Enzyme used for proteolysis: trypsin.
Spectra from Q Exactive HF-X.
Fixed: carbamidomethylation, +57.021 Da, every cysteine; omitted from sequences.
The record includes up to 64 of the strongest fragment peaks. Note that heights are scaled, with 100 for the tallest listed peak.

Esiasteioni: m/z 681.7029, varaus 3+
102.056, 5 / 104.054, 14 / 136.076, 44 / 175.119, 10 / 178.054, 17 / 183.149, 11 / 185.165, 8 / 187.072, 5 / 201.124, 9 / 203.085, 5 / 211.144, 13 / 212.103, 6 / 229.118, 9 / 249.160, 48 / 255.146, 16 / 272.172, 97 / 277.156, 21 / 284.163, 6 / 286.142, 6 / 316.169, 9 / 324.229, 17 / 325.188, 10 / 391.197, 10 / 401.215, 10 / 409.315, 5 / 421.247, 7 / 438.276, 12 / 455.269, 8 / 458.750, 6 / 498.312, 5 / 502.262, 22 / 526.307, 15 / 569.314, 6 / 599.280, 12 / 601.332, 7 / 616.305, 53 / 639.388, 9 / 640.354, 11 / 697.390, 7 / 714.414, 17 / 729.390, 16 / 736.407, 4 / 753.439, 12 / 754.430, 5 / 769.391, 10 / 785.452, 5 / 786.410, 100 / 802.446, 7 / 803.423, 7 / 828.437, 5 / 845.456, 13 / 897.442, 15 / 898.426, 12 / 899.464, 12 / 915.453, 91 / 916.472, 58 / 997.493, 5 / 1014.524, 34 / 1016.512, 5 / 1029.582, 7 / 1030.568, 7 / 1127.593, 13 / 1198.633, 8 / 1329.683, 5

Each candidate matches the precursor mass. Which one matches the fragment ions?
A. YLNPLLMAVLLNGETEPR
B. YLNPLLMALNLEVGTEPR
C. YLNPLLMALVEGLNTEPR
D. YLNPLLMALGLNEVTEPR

C.

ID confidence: 0.99
Assignments:
  102.056 Imm-E
  104.054 Imm-M
  136.076 Imm-Y
  175.119 y(1)
  183.149 int(PL-CO)
  187.072 int(EG)
  201.124 int(VE-CO)
  203.085 int(MA)
  211.144 int(PL)
  212.103 int(NP)
  229.118 int(VE)
  249.160 a(2)
  255.146 y(2)-NH3
  272.172 y(2)
  277.156 b(2)
  286.142 int(VEG)
  316.169 int(LMA)
  324.229 int(PLL)
  325.188 int(LNP)
  391.197 b(3)
  401.215 y(3)
  455.269 int(PLLM)
  502.262 y(4)
  526.307 int(PLLMA)
  599.280 y(5)-NH3
  601.332 b(5)
  616.305 y(5)
  639.388 int(PLLMAL)
  697.390 b(6)-NH3
  714.414 b(6)
  729.390 y(6)
  769.391 y(7)-NH3
  786.410 y(7)
  828.437 b(7)-NH3
  845.456 b(7)
  897.442 y(8)-H2O
  898.426 y(8)-NH3
  899.464 b(8)-NH3
  915.453 y(8)
  997.493 y(9)-NH3
  1014.524 y(9)
  1029.582 b(9)
  1127.593 y(10)
  1198.633 y(11)
  1329.683 y(12)